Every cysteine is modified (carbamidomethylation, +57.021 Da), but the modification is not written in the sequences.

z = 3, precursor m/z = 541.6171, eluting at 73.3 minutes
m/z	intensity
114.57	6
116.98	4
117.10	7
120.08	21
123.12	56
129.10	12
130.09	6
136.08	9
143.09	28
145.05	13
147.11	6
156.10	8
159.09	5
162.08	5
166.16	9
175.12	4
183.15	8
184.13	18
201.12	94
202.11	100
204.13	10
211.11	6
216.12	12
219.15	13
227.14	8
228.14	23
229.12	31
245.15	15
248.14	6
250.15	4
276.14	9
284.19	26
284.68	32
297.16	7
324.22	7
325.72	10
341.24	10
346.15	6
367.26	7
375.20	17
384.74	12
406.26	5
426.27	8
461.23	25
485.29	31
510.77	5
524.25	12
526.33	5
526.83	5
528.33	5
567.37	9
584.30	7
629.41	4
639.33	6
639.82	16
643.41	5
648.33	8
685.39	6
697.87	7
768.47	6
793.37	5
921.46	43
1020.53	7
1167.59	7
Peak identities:
mz,ion
147.11,y1
204.13,y2
921.46,y8
461.23,y8^2
1020.53,y9
510.77,y9^2
1167.59,y10
584.30,y10^2
648.33,y11^2
697.87,y12^2
229.12,b2
129.10,y1-H2O
130.09,y1-NH3
639.33,y11-H2O^2
639.82,y11-NH3^2
211.11,b2-H2O
201.12,a2
276.14,internal-FAG
375.20,internal-VQF
120.08,immonium F
Suggested sequence: DIVQFVPMRDFAGK 99%
Elemental formula: C74H115N19O20S
Mass error: +0.5 ppm
Explained intensity: 37%
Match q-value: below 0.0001
From protein: N/a (Copine, D7FXN0)
Residues: 492-505
Neutral mass: 1621.829 Da

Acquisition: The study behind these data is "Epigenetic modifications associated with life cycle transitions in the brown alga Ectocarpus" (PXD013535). organism=Ectocarpus siliculosus. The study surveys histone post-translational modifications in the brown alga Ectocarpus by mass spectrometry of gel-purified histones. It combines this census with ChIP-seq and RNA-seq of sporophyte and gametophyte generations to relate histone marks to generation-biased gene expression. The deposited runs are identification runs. The sample: strain: Ec32; material: histones from isolated nuclei; extract: acid-extracted histones, SDS-PAGE gel band, protease digest. Digestion protease: trypsin. Instrument: Q Exactive HF-X, HCD.